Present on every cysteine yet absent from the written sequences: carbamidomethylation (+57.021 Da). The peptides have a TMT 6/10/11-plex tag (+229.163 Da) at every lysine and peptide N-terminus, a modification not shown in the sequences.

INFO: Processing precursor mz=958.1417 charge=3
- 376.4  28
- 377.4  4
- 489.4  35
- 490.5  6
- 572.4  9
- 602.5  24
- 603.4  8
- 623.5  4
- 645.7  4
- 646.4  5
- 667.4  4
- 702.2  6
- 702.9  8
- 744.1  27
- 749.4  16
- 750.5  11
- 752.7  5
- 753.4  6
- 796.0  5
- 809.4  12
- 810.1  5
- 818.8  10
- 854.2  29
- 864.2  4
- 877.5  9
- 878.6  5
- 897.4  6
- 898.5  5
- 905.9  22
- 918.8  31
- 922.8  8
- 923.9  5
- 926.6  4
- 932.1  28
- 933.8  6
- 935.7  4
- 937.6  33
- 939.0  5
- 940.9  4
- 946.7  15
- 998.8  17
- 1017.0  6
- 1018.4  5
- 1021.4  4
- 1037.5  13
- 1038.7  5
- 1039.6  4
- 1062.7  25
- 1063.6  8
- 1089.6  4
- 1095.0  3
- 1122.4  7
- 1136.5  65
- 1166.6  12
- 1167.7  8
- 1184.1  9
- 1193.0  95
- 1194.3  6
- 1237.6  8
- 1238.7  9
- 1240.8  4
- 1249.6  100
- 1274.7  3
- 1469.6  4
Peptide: GFHDNNNDFLTMAECQFIIK (confidence 0.99)
Calculated monoisotopic mass: 2871.4090 Da; Error: -2.0 ppm; Explained intensity: 58%; Backbone bonds with an ion: 11 of 19; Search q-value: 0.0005; Residues whose order the peaks leave open: G1-D8, T11-M12
Assigned peaks: 376.4 is y1, 377.4 is y1 13C, 489.4 is y2, 490.5 is y2 13C, 572.4 is b8^2+, 602.5 is y3, 603.4 is y3 13C, 645.7 is b9^2+, 702.2 is b10^2+, 744.1 is b11-18^2+, 749.4 is y4, 809.4 is b12-18^2+, 818.8 is b12^2+, 854.2 is b13^2+, 877.5 is y5, 878.6 is y5 13C, 897.4 is b6-17, 918.8 is b14^2+, 998.8 is b15^2+, 1037.5 is y6, 1038.7 is y6 13C, 1062.7 is b16^2+, 1136.5 is b17^2+, 1166.6 is y7, 1167.7 is y7 13C, 1193.0 is b18^2+, 1237.6 is y8, 1469.6 is y10

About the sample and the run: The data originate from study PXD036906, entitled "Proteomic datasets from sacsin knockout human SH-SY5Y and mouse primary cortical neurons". The sample was prepared from Mus musculus. Proteins were proteolysed with trypsin. Frag. method: CID. Expect fragment mass errors of up to 0.5 m/z.